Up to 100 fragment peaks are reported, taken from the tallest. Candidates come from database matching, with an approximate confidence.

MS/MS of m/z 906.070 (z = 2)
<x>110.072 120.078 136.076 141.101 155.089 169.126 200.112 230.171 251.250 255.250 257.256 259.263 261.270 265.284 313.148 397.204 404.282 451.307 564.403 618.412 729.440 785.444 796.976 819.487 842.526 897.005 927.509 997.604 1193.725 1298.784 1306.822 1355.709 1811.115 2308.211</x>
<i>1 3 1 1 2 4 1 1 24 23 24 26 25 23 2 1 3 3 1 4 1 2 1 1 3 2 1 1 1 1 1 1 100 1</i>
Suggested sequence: [TMTpro]-VTLPVSFAQLK[TMTpro]
How sure: likely
Not ruled out: none
Measured neutral mass: 1810.125 Da
Annotation: immonium F = 120.078, b(1) = 404.282, y(2) = 564.403, b(3) = 618.412, y(6) = 997.604, y(8) = 1193.725, y(9) = 1306.822

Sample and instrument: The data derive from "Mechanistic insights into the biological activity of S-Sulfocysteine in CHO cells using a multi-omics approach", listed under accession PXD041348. The biological source of the sample is Cricetulus griseus. Proteolysis: trypsin. Acquired on timsTOF Pro.